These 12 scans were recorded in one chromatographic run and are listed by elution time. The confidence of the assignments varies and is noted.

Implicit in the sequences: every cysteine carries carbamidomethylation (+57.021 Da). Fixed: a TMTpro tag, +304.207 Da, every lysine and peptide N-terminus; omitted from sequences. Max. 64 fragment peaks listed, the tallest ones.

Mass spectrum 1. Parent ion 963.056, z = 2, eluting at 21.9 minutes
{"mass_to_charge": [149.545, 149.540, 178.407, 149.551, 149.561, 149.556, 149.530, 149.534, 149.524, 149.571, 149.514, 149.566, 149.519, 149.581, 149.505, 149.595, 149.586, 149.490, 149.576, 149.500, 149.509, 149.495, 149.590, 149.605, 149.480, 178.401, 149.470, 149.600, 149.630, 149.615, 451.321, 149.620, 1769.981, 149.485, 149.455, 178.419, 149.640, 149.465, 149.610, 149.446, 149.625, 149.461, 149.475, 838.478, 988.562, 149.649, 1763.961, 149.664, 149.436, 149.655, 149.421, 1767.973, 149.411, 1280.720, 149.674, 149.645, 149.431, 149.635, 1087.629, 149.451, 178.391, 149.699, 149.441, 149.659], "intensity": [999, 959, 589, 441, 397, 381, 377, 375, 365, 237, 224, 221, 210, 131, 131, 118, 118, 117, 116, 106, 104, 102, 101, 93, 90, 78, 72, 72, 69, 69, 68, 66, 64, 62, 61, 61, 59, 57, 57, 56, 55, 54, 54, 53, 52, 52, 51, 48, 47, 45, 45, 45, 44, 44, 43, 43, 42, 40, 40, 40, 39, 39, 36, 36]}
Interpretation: unknown

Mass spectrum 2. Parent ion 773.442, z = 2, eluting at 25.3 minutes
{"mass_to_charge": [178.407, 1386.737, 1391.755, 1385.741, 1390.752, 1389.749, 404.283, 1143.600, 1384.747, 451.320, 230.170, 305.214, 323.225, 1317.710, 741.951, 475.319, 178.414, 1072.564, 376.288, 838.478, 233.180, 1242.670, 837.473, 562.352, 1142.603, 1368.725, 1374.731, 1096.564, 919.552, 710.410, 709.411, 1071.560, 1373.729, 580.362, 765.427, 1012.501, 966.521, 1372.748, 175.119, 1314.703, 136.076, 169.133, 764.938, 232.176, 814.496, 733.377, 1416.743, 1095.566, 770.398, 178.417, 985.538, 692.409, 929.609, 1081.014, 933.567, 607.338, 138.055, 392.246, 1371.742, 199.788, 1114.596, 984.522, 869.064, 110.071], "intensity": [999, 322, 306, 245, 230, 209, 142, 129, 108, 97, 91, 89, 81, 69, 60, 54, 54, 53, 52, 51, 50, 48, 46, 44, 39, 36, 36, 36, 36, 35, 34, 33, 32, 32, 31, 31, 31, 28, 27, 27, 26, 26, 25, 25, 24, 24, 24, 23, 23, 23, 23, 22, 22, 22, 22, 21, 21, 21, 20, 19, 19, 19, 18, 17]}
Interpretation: VASFQEEK
P(correct): 0.90
Monoisotopic mass: 1544.8696 Da | Matched intensity: 15% | Order not shown by the fragments: F4-Q5
Peak annotations: y1 (451.320), y2 (580.362), y5 (984.522), y6 (1071.560), y7 (1142.603), b1 (404.283), b2 (475.319), b3 (562.352), b5 (837.473), b6 (966.521), b7 (1095.566), a1 (376.288), intact tag (305.214)

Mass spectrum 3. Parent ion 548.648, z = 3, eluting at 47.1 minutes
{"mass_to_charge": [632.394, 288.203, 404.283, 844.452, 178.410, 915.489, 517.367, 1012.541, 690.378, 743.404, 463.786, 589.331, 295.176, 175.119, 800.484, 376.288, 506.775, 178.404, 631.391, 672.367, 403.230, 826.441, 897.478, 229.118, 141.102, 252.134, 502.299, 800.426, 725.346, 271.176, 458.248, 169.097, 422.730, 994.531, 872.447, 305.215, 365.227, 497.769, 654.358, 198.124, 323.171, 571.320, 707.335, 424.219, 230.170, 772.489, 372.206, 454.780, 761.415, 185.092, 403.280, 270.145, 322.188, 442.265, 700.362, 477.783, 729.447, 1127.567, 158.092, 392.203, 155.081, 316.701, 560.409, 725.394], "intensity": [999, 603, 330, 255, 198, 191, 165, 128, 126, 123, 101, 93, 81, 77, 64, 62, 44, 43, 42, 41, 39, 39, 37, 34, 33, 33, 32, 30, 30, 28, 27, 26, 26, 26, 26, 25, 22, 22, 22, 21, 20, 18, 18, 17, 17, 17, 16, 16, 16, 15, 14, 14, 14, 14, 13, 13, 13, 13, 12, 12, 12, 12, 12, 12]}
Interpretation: none found

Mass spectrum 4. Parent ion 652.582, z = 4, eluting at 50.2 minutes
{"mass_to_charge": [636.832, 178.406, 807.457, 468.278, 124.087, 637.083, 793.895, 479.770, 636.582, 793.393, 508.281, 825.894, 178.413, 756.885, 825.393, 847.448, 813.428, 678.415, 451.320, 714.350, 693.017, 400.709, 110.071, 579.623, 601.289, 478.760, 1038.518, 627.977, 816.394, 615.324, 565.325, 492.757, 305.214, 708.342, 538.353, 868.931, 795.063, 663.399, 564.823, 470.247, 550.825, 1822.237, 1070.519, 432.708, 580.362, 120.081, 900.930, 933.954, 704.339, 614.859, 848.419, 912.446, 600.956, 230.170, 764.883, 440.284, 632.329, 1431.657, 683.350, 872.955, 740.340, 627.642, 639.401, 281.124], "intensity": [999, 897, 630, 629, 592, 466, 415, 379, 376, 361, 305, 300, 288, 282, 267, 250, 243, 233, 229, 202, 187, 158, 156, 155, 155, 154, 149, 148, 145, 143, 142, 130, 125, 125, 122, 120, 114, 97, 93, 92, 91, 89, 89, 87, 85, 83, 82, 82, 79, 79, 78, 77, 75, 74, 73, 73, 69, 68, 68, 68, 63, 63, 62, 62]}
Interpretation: YPIEHGIITNWDDM(+15.99)EK with a sodium ion in place of a proton (+21.982 Da); the site is not settled
P(correct): 0.35
Runners-up: YPIEHGIITNW(+15.99)DDMEK and a sodium ion in place of a proton (+21.982 Da), position not fixed by the fragments - 0.05
Peak annotations (top candidate): y1 (451.320), y4(2+) (432.708), y12(2+) (900.930), y12(3+) (600.956), y15(2+) (1070.519), b1 (468.278), b2 (565.325), b3 (678.415), b4 (807.457), y4-CH4SO(2+) (400.709), y12-CH4SO(2+) (868.931), y15-CH4SO(2+) (1038.518), a1 (440.284), precursor-CH4SO(4+) (636.582), imm H (110.071), intact tag (305.214), y12(3+) M+1 (601.289), precursor-CH4SO(4+) M+1 (636.832), precursor-CH4SO(4+) M+2 (637.083)

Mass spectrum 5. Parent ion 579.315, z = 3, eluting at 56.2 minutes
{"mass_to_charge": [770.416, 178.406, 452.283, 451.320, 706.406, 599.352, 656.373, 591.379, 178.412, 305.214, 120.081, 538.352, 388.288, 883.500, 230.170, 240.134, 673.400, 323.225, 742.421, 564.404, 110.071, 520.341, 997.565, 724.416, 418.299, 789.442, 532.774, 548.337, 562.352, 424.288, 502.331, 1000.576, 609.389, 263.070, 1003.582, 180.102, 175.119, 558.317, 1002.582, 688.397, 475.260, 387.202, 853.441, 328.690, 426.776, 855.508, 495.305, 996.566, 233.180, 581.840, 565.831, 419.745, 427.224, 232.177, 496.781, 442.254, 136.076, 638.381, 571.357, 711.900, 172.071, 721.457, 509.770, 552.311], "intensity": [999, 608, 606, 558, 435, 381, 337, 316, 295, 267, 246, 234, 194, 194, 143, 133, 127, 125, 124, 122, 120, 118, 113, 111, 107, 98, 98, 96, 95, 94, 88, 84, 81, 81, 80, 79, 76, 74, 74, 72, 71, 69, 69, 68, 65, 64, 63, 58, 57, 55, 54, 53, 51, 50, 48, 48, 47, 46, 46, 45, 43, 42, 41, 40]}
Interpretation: no confident match

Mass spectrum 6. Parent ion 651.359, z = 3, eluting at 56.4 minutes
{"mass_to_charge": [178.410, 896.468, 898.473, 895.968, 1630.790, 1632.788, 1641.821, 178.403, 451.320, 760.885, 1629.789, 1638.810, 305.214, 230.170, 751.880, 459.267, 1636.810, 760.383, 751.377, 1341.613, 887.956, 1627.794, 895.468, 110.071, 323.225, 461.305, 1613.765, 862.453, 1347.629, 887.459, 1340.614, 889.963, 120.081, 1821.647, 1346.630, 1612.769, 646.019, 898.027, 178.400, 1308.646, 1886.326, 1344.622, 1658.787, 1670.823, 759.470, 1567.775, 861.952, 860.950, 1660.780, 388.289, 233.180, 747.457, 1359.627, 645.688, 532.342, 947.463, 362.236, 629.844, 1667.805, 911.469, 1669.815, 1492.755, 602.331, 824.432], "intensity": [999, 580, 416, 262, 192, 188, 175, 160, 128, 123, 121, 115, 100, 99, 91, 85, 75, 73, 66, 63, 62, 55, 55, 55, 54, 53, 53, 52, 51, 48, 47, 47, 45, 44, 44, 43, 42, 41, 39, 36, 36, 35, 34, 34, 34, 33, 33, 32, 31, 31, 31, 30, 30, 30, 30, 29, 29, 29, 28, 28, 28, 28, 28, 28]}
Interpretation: GVAINFVTEEDK and a sodium ion in place of a proton (+21.982 Da), position not fixed by the fragments
P(correct): 0.40
Peak annotations: y1 (451.320), y5 (947.463), b1 (362.236), b2 (461.305), b3 (532.342), b5 (759.470), precursor-NH3(3+) (645.688), imm F (120.081), intact tag (305.214), precursor-NH3(3+) M+1 (646.019)

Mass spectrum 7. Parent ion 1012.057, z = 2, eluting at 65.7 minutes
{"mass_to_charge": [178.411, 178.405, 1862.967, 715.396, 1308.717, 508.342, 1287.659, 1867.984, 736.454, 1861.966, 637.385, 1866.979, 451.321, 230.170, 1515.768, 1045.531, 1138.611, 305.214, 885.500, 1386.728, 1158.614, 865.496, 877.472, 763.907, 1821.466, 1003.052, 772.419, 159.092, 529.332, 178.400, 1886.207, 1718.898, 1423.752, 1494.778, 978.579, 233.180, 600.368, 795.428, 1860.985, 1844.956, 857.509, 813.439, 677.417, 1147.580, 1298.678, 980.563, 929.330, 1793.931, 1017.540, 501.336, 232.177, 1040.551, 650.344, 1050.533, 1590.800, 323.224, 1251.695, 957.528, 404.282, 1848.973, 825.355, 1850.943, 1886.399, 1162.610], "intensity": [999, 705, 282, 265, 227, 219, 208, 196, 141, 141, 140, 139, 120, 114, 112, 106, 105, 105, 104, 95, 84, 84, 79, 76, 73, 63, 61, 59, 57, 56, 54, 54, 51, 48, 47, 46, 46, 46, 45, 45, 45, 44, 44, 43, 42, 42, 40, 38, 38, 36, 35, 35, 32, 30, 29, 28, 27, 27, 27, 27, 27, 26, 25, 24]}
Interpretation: E(-18.01)IADGLCLEVEGK
P(correct): 0.85
Monoisotopic mass: 2022.0953 Da | Matched intensity: 41% | Order not shown by the fragments: E1-I2
Peak annotations: y1 (451.321), y2 (508.342), y3 (637.385), y4 (736.454), y5 (865.496), y6 (978.579), y7 (1138.611), y8 (1251.695), y9 (1308.717), y10 (1423.752), y11 (1494.778), b2 (529.332), b3 (600.368), b4 (715.396), b5 (772.419), b6 (885.500), b7 (1045.531), b8 (1158.614), b9 (1287.659), b10 (1386.728), b11 (1515.768), y12-H2O(2+) (795.428), a2 (501.336), a6 (857.509), a7 (1017.540), precursor-H2O(2+) (1003.052), intact tag (305.214)

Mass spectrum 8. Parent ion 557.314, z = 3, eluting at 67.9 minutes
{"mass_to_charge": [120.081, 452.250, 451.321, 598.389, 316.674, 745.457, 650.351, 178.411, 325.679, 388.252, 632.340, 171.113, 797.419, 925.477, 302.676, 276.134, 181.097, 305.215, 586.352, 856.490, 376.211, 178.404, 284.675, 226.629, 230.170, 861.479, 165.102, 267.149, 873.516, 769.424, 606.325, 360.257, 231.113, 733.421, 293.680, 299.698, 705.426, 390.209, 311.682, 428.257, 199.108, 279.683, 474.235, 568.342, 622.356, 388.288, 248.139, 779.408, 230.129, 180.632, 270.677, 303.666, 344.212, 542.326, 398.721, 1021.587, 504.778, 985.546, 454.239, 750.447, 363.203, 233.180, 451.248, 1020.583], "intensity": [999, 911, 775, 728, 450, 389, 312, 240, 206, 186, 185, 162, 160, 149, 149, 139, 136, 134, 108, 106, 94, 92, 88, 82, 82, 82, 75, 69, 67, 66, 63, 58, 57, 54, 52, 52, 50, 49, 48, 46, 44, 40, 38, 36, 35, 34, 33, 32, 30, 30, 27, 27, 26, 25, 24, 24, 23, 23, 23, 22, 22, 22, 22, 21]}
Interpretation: M(+15.99)PTFQFFK
P(correct): 0.99
Monoisotopic mass: 1668.9195 Da | Matched intensity: 69% | Order not shown by the fragments: P2-T3
Peak annotations: y1 (451.321), y2 (598.389), y2(2+) (299.698), y3 (745.457), y4 (873.516), y5 (1020.583), b1 (452.250), b3 (650.351), b4 (797.419), b5 (925.477), y4-NH3 (856.490), b3-CH4SO (586.352), b3-H2O (632.340), b4-CH4SO (733.421), b4-H2O (779.408), b5-CH4SO (861.479), a3 (622.356), a4 (769.424), internal-PT-CO (171.113), internal-PT-H2O (181.097), internal-PT (199.108), internal-FQ-CO (248.139), internal-FQ (276.134), internal-PTFQ (474.235), imm F (120.081), intact tag (305.215), y5 M+1 (1021.587)

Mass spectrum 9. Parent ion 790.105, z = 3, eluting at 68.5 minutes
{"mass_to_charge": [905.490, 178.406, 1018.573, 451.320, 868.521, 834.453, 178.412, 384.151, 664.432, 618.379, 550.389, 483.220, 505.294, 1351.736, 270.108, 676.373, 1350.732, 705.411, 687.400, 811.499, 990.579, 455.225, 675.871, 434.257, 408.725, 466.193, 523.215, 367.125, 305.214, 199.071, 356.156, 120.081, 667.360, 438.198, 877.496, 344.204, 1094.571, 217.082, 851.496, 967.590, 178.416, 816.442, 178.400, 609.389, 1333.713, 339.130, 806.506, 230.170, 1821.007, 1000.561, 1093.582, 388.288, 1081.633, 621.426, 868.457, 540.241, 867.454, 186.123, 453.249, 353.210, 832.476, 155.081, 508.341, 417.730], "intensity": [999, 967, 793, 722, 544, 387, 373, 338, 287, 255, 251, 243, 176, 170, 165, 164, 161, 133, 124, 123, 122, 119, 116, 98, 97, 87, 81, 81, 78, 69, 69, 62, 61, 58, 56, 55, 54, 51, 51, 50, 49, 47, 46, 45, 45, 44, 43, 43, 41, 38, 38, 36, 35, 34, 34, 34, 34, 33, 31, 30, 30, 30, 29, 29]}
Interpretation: EALSEALPGDNVGFNVK
P(correct): 0.99
Monoisotopic mass: 2367.2931 Da | Matched intensity: 73% | Order not shown by the fragments: P8-D10
Peak annotations: y1 (451.320), y2 (550.389), y3 (664.432), y4 (811.499), y5 (868.521), y6 (967.590), y7 (1081.633), y10 (1350.732), y10(2+) (675.871), b1 (434.257), b2 (505.294), b3 (618.379), b4 (705.411), b5 (834.453), b6 (905.490), b7 (1018.573), y5-NH3 (851.496), y10-NH3 (1333.713), y10-NH3(2+) (667.360), y14-NH3(2+) (867.454), b4-H2O (687.400), b5-H2O (816.442), b7-H2O (1000.561), a6 (877.496), a7 (990.579), internal-PG (155.081), internal-SE-H2O (199.071), internal-SE (217.082), internal-PGD (270.108), internal-PGDN (384.151), internal-PGDNV (483.220), internal-PGDNVG (540.241), imm F (120.081), intact tag (305.214), y10(2+) M+1 (676.373), y10 M+1 (1351.736)

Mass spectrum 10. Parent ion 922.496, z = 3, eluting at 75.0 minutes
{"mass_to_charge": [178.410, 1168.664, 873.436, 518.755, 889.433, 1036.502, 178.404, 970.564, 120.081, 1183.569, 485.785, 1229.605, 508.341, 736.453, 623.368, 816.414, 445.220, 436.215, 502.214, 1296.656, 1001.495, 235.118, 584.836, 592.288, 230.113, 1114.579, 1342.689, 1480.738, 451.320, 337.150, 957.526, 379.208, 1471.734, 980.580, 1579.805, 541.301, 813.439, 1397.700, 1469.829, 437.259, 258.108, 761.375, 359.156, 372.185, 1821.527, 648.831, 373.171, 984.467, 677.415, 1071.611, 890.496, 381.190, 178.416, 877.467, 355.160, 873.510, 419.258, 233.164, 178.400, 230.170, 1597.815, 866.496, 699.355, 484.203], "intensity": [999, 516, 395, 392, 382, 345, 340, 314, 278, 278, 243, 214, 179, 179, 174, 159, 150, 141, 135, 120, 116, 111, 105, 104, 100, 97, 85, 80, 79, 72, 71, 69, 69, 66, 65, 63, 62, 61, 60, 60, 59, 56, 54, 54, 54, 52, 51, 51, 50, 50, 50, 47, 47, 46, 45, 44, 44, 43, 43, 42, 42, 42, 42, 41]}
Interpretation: NTN(-17.03)GSQFFITTVPTPHLDGK
P(correct): 0.65
Peak annotations: y1 (451.320), y2 (508.341), y3 (623.368), y4 (736.453), y5 (873.510), y5(2+) (437.259), y6 (970.564), y6(2+) (485.785), y7 (1071.611), y8 (1168.664), y8(2+) (584.836), y11 (1469.829), b1 (419.258), b5 (761.375), b6 (889.433), b7 (1036.502), b8 (1183.569), b9 (1296.656), b10 (1397.700), b12 (1597.815), y18-H2O(2+) (1114.579), b11-H2O (1480.738), b12-H2O (1579.805), internal-PH (235.118), imm F (120.081)

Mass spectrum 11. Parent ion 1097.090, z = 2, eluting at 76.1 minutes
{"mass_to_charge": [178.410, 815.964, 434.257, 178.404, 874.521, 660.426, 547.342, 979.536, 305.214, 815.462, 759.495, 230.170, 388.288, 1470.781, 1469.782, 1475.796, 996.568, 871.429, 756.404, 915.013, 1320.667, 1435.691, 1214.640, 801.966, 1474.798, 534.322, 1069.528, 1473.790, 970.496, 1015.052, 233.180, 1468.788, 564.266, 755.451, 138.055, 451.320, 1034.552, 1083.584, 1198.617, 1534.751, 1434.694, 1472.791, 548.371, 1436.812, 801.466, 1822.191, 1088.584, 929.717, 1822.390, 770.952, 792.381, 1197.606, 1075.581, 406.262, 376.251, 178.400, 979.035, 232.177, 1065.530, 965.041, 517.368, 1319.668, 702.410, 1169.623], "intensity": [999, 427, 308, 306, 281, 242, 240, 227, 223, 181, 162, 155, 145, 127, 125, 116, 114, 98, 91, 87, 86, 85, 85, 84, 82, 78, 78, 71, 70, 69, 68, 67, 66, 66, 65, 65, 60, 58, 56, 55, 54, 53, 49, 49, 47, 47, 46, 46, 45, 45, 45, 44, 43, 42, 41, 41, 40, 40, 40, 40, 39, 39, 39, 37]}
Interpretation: ELLVDCYKPTEAF
P(correct): 0.99
Monoisotopic mass: 2192.1684 Da | Matched intensity: 38% | Order not shown by the fragments: P9-E11, A12-F13
Peak annotations: y5 (564.266), y6 (996.568), y8 (1319.668), y9 (1434.694), b1 (434.257), b2 (547.342), b3 (660.426), b4 (759.495), b5 (874.521), b6 (1034.552), b7 (1197.606), b8(2+) (815.462), b11(2+) (979.035), y6-NH3 (979.536), a1 (406.262), a7 (1169.623), precursor-NH3(2+) (1088.584), internal-CYK (756.404), internal-DCYK (871.429), intact tag (305.214), b7 M+1 (1198.617), y9 M+1 (1435.691)

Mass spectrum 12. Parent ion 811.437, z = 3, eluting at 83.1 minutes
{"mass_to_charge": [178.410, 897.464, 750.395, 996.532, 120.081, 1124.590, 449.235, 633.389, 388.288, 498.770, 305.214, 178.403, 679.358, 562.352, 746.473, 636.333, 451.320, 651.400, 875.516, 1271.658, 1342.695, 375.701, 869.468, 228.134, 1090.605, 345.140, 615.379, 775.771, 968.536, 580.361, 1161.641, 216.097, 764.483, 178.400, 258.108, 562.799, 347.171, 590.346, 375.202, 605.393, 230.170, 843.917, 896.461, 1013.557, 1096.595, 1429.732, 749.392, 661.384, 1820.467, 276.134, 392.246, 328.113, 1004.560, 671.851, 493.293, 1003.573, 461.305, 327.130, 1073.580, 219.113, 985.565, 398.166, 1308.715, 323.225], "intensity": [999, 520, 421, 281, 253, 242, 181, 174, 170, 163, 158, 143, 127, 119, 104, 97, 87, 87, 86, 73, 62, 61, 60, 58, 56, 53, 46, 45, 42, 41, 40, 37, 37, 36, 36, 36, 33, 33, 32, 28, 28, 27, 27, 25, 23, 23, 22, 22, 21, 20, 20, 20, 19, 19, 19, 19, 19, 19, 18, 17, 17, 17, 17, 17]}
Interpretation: no peptide assigned

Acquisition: Organism of origin: Homo sapiens. Recorded for this sample: strain: HCT116; material: cell lysate; extract: soluble fraction after 48-58 °C heat gradient; multiplexed treatments: water control, O-acetyl-ADP-ribose, ADP-ribose, nicotinamide, NAD, AMP (1 mM each). Protease used: trypsin. Mass spectrometer Orbitrap Fusion Lumos, fragmentation HCD.